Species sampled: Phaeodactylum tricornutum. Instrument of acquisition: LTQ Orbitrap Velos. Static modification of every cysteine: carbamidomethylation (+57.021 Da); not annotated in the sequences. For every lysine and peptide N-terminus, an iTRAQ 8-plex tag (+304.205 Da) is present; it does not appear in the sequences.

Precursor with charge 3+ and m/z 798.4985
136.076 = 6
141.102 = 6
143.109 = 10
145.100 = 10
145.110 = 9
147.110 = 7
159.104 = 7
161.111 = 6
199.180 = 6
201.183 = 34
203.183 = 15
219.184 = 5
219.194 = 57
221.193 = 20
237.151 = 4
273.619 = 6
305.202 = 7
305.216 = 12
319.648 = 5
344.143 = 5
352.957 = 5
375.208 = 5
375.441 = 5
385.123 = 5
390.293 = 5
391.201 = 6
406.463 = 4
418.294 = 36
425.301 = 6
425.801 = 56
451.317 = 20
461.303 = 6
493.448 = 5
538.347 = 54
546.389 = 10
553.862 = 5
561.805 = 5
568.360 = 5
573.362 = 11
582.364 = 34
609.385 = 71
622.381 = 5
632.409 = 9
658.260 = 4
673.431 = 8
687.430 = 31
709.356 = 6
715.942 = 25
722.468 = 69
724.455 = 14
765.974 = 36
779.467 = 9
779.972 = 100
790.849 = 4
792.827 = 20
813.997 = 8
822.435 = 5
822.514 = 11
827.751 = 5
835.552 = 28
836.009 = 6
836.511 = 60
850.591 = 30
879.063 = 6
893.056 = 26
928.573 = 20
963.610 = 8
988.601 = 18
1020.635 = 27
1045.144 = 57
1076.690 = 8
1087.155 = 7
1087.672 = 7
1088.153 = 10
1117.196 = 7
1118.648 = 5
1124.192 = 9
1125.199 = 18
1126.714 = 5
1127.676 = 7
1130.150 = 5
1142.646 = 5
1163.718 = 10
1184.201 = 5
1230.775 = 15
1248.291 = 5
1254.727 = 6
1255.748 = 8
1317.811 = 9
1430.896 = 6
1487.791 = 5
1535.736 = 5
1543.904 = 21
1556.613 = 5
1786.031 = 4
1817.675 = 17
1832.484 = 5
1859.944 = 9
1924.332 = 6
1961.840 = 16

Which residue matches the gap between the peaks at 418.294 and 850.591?
They sit 432.297 apart, and that matches lysine (K) with an iTRAQ 8-plex tag (residue mass 432.300).

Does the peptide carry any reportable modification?
Modifications to report: none.

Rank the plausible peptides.
1. IKPESPLGQLLASK (prob. 99%)

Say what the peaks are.
cleaved tag = 305.22, b1+ = 418.29, b2++ = 425.80, y1+ = 451.32, y2+ = 538.35, b5-H2O++ = 573.36, b5++ = 582.36, y3+ = 609.39, b6-NH3++ = 622.38, b7++ = 687.43, b8++ = 715.94, y4+ = 722.47, b9++ = 779.97, prec-NH3+++ = 792.83, y5+ = 835.55, b10++ = 836.51, b2+ = 850.59, b11++ = 893.06, b12++ = 928.57, y6+ = 963.61, y13++ = 988.60, y7+ = 1020.64, b4+ = 1076.69, b5+ = 1163.72, y9+ = 1230.78, y10+ = 1317.81, y12+ = 1543.90

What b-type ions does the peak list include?
b1, b2, b4, b5, b7, b8, b9, b10, b11 and b12.